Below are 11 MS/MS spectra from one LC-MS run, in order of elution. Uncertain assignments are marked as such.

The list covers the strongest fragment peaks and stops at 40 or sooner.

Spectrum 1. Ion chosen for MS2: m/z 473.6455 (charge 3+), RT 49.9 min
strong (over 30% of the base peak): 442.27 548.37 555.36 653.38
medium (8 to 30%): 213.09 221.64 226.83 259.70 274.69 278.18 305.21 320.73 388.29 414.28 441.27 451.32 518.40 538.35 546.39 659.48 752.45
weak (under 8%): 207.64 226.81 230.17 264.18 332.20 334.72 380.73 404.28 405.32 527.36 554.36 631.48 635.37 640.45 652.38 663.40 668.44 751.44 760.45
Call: K[TMTpro]ILPDPK[TMTpro] (0.70)
Fragment matches:
y2++: 274.69
cleaved tag: 305.21
y3++: 332.20
y4++: 380.73
a1+: 405.32
y1+: 451.32
a2+: 518.40
b2+: 546.39
y2+: 548.37
a3+: 631.48
b3+: 659.48
y3+: 663.40
y4+: 760.45

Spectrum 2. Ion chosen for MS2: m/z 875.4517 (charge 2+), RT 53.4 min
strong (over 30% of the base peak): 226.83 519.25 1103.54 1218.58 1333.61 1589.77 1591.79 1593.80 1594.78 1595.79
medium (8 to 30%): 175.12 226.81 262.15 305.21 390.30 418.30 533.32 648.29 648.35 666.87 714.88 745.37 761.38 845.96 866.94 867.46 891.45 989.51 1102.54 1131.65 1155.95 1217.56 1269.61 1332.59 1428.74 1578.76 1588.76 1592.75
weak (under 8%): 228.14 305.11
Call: [TMTpro]-IN[Deamidated]DNQVIEGAESR (0.99)
Calculated mass: 1748.8865 Da
Mass error: +1.3 ppm
Stretches of unproven order: N4-V6, G9-E11
Fragment matches:
y1+: 175.12
y2+: 262.15
cleaved tag: 305.21
a1+: 390.30
b1+: 418.30
y5+: 519.25
b2+: 533.32
y6+: 648.29
b3+: 648.35
b4-NH3+: 745.37
y7+: 761.38
precursor-NH3++: 866.94
b6+: 989.51
y10+: 1102.54
y11+: 1217.56
y12+: 1332.59

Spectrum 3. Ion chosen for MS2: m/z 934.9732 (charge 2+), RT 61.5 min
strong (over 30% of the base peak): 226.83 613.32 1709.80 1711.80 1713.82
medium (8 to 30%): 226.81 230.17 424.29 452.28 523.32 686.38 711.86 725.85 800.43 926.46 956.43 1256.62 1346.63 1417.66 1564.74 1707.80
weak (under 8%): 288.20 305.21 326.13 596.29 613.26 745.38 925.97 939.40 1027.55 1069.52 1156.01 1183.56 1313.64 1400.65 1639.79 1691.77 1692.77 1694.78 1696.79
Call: [TMTpro]-FAYNINNN[Deamidated]GHMLR (0.99)
Calculated mass: 1867.9324 Da
Mass error: -0.3 ppm
Stretches of unproven order: N7-N8, L12-R13
Fragment matches:
y2+: 288.20
cleaved tag: 305.21
int(GHM): 326.13
a1+: 424.29
b1+: 452.28
b2+: 523.32
y5-NH3+: 596.29
y5+: 613.32
b3+: 686.38
b10++: 725.85
b4+: 800.43
precursor-H2O++: 925.97
precursor-NH3++: 926.46
y8-NH3+: 939.40
y8+: 956.43
b6+: 1027.55
y9+: 1069.52
y10+: 1183.56
b8+: 1256.62
b9+: 1313.64
y11+: 1346.63
y12+: 1417.66

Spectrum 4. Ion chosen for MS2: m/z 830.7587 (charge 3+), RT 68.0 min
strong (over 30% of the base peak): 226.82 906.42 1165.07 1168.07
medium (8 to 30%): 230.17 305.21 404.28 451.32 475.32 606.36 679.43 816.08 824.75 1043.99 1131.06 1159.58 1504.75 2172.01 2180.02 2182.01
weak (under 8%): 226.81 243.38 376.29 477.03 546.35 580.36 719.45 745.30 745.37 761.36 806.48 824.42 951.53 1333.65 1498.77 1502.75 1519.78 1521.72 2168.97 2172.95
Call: [TMTpro]-VAMLSYSTGTSGAGSDVEK[TMTpro] with a sodium ion in place of a proton (+21.982 Da) (unlocalised) (0.90)
Fragment matches:
cleaved tag: 305.21
a1+: 376.29
b1+: 404.28
y1+: 451.32
b2+: 475.32
y2+: 580.36
b3+: 606.36
y3+: 679.43
b4+: 719.45
y13++: 761.36
b5+: 806.48
precursor-H2O+++: 824.75
b6-H2O+: 951.53
y18++: 1043.99
y11+: 1333.65
y13+: 1521.72

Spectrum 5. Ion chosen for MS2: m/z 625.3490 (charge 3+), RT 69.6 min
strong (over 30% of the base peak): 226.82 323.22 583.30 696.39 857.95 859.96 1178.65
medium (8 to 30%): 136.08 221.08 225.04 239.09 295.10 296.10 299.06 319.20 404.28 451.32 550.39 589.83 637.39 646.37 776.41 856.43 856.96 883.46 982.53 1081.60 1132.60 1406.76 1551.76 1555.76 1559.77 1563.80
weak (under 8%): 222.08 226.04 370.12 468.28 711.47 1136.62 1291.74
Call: no peptide assigned

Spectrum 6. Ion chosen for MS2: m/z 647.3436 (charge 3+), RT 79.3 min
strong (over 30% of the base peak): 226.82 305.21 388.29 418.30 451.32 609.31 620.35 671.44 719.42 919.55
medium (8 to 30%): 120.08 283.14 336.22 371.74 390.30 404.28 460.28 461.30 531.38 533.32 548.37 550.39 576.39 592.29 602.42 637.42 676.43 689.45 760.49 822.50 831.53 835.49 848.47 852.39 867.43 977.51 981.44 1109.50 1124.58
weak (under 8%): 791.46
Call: [TMTpro]-LLASAAQENEPFW[Trp->Kynurenin]R (0.85)
Calculated mass: 1939.0124 Da
Mass error: -1.8 ppm
Stretches of unproven order: N9-E10, P11-R14
Fragment matches:
immonium F: 120.08
cleaved tag: 305.21
a1+: 390.30
b1+: 418.30
b2+: 531.38
y4-NH3+: 592.29
b3+: 602.42
y4+: 609.31
b4-H2O+: 671.44
b4+: 689.45
b5+: 760.49
b6+: 831.53
y6+: 852.39
y7+: 981.44
y8+: 1109.50

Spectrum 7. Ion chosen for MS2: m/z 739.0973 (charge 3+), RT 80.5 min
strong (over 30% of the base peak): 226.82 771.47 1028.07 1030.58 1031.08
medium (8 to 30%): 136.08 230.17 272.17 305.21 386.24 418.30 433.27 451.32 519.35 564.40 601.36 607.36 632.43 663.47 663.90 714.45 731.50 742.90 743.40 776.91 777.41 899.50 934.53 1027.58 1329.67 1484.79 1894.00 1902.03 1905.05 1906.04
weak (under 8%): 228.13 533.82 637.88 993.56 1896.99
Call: [TMTpro]-LTIVPAQTSAEDVLK[TMTpro] with a sodium ion in place of a proton (+21.982 Da) (unlocalised) (0.90)
Fragment matches:
cleaved tag: 305.21
b1+: 418.30
y1+: 451.32
b2+: 519.35
y2+: 564.40
b3+: 632.43
y3+: 663.47
b4+: 731.50
y11++: 742.90
y11++ M+1: 743.40
y14++: 899.50
y11+: 1484.79

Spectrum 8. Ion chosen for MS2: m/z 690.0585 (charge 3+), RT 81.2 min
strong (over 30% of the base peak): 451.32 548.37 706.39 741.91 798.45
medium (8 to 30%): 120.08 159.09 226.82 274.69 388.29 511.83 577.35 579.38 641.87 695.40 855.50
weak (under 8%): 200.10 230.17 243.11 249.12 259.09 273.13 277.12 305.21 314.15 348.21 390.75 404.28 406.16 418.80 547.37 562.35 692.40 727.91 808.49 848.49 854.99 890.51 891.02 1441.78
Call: FK[TMTpro]DIFEEIYQK[TMTpro] (0.65)
Fragment matches:
immonium F: 120.08
cleaved tag: 305.21
b3++: 348.21
y1+: 451.32
y2-NH3+: 562.35
y2+: 579.38
b3+: 695.40
b4+: 808.49

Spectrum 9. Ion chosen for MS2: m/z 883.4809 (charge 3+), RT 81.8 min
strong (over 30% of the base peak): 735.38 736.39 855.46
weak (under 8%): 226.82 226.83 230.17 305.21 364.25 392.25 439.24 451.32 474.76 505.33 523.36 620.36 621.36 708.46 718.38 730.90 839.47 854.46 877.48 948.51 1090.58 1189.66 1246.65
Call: [TMTpro]-AMIEAGAAAVHFED[Dehydrated]QLASVK[TMTpro] (0.25); or [TMTpro]-AMIEAGAAAVHFE[Dehydrated]DQLASVK[TMTpro] (0.10)
Localization is not certain.
Fragment matches, taking the likeliest candidate:
cleaved tag: 305.21
y1+: 451.32
y4+: 708.46
b6+: 877.48
b7+: 948.51
b9+: 1090.58
b10+: 1189.66

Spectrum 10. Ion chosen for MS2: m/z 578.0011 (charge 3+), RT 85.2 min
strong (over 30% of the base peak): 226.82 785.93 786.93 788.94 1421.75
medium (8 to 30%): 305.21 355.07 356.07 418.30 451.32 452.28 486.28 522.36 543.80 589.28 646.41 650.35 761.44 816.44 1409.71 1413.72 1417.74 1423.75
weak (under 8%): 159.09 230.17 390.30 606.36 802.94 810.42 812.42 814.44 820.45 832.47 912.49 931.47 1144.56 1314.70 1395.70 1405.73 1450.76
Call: unassigned

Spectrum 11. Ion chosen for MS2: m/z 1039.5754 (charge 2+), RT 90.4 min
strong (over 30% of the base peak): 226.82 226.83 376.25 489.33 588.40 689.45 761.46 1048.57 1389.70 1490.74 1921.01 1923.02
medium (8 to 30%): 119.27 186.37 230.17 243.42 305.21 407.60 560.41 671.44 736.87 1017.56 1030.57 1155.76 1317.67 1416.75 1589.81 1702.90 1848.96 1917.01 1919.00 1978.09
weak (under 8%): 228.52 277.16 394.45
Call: [TMTpro]-ALVTPEDTADVLNIFR (0.90)
Calculated mass: 2077.1380 Da
Mass error: -0.8 ppm
Cleavage: one end was not made by the enzyme
Stretches of unproven order: P5-D7, T8-D10, L12-R16
Fragment matches:
cleaved tag: 305.21
b1+: 376.25
b2+: 489.33
a3+: 560.41
b3+: 588.40
b4-H2O+: 671.44
b4+: 689.45
y13-H2O++: 736.87
y6+: 761.46
b7+: 1030.57
y9+: 1048.57
b10+: 1317.67
y12+: 1389.70
b11+: 1416.75
y13+: 1490.74
y14+: 1589.81
y15+: 1702.90

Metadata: enzyme=trypsin. The experiment used Orbitrap Fusion Lumos as its mass spectrometer.